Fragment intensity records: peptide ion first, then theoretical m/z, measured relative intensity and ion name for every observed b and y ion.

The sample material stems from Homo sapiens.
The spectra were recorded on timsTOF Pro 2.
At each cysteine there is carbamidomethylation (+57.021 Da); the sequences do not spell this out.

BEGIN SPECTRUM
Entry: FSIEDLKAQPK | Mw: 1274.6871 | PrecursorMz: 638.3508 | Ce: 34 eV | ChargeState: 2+
235.108|55(b2) 372.224|100(y3)
443.261|66(y4) 571.356|49(y5)
592.261|39(b5) 684.440|62(y6)
705.345|59(b6) 799.467|16(y7)
904.477|15(b8) 928.510|34(y8)
1032.536|61(b9) 1041.594|42(y9)
1128.626|34(y10)
END SPECTRUM

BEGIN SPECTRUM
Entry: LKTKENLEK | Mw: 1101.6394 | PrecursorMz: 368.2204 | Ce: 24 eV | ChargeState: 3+
242.186|28(b2) 343.234|67(b3)
503.282|100(y4) 600.372|23(b5)
632.325|12(y5) 760.420|60(y6)
827.499|12(b7)
END SPECTRUM

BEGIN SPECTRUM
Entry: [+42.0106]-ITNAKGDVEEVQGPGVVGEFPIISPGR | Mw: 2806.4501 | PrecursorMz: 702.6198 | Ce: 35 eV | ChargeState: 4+
570.325|51(b5) 599.801|49(b11++)
663.830|53(b12++) 664.372|45(y13++)
961.479|10(b19++) 1119.574|100(y22++)
1198.595|12(b11)
END SPECTRUM

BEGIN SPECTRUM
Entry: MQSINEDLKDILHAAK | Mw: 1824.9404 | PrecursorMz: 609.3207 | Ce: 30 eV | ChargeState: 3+
289.187|90(y3) 347.138|37(b3)
426.246|63(y4) 460.222|16(b4)
504.814|92(y9++) 539.330|92(y5)
562.327|40(y10++) 626.848|82(y11++)
644.316|100(b11++) 683.870|69(y12++)
767.441|79(y7) 783.928|34(y14++)
840.425|68(b15++) 847.957|92(y15++)
895.536|71(y8) 1008.620|92(y9)
1123.647|37(y10) 1366.733|16(y12)
1566.849|19(y14)
END SPECTRUM

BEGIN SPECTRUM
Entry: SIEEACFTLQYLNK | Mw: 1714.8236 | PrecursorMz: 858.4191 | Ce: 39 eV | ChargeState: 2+
201.123|33(b2) 261.156|45(y2)
330.166|36(b3) 374.240|47(y3)
459.209|96(b4) 530.246|66(b5)
537.303|39(y4) 665.362|61(y5)
690.276|10(b6) 778.446|99(y6)
837.345|73(b7) 879.493|86(y7)
938.392|66(b8) 1026.562|65(y8)
1179.535|19(b10) 1186.593|100(y9)
1257.630|46(y10) 1386.672|33(y11)
1515.715|42(y12)
END SPECTRUM

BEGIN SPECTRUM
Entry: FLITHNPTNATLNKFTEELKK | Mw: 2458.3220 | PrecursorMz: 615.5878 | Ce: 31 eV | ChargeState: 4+
261.160|54(b2) 275.208|100(y2)
517.334|51(y4) 568.819|74(y9++)
646.377|26(y5) 675.885|46(y11++)
711.404|51(y12++) 867.475|41(y15++)
894.493|13(y7) 1022.588|67(y8)
END SPECTRUM

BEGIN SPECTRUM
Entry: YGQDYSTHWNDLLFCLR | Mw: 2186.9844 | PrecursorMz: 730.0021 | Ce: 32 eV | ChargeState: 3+
221.092|31(b2) 288.203|13(y2)
298.155|22(y4++) 349.151|19(b3)
354.697|14(y5++) 448.234|41(y3)
464.178|22(b4) 595.302|100(y4)
618.813|25(y9++) 626.755|7(b10++)
627.241|21(b5) 684.268|32(b11++)
687.343|24(y10++) 708.386|89(y5)
714.273|14(b6) 737.867|27(y11++)
740.810|14(b12++) 781.383|25(y12++)
821.470|44(y6) 862.914|28(y13++)
920.428|91(y14++) 936.497|23(y7)
952.380|5(b8) 984.457|22(y15++)
1007.444|12(b16++) 1012.968|27(y16++)
1050.540|25(y8) 1236.619|22(y9)
1252.502|7(b10) 1373.678|5(y10)
1480.613|17(b12)
END SPECTRUM